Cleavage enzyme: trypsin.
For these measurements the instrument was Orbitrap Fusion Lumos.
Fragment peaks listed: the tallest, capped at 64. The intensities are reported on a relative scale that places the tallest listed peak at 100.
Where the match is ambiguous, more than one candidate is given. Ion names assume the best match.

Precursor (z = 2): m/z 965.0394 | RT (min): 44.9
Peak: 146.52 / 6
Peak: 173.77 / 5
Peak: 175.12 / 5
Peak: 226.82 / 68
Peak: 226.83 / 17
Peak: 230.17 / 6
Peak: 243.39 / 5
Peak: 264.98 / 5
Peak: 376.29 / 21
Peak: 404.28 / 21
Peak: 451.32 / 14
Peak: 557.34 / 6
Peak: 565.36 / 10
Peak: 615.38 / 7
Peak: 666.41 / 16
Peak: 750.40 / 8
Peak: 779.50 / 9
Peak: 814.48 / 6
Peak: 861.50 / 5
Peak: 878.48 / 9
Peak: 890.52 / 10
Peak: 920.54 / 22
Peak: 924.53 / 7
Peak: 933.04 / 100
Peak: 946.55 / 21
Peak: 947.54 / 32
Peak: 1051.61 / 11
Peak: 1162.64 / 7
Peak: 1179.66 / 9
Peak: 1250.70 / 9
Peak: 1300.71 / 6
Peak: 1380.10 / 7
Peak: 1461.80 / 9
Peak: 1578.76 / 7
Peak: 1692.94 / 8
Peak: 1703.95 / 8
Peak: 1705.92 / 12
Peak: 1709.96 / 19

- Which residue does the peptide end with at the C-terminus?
  Residue: lysine (K).

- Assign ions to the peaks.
  933.04 is prec-CH4SO++ | 376.29 is a1 | 404.28 is b1 | 666.41 is y3 | 451.32 is y1 | 1051.61 is y7 | 565.36 is y2 | 890.52 is y5-NH3 | 1461.80 is y11-CH4SO | 779.50 is y4 | 878.48 is b5 | 1250.70 is y9 | 1179.66 is y8 | 750.40 is b4 | 1162.64 is y8-NH3 | 615.38 is b3-CH4SO | 814.48 is b5-CH4SO | 1300.71 is b10-CH4SO

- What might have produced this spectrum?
  [+304.2071]-VM[+15.9949]QAQGSQLTNK[+304.2071], 0.99